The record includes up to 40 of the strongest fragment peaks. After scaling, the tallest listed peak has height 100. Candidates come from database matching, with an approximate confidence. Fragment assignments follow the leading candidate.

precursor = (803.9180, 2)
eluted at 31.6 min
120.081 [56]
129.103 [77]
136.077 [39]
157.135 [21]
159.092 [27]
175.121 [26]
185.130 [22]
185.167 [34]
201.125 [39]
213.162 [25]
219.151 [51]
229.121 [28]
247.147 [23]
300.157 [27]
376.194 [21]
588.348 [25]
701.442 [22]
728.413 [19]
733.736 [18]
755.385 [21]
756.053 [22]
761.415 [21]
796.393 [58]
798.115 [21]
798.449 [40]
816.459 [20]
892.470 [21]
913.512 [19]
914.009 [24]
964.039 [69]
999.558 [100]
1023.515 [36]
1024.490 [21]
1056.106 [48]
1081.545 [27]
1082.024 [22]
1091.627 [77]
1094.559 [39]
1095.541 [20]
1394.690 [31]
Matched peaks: 129.103 -> y1-H2O+; 136.077 -> imm(Y); 159.092 -> imm(W); 185.167 -> a2+; 213.162 -> b2+; 796.393 -> y7+; 1023.515 -> y9+; 1094.559 -> y10+; 1394.690 -> y13+
Assignment: VLGGWANIANEYATK
Chance of being right: 90%
Chemical formula: C73H111N19O22 | Calculated mass: 1605.8151 Da | Error: +3.9 ppm | Share of listed intensity explained: 27% | Bond coverage: 4 of 14 | From protein: 3-isopropylmalate dehydratase (DEACI_0558, A0A8S0XX40) | Species: Acididesulfobacillus acetoxydans | Residues the ladder does not order: V1-L2, G3-W5, N7-I8, A9-K15

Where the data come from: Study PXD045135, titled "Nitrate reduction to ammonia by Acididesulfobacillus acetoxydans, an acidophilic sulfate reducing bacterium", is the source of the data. Derived from Acididesulfobacillus acetoxydans. Sample details: strain: DSM 29876; material: cells; medium: anoxic basal medium with glycerol and yeast extract; time: mid-exponential phase; treatment: sulfate as electron acceptor (20 mM sulfate). Protease used: trypsin. Which instrument and fragmentation? Orbitrap Exploris 480 and HCD.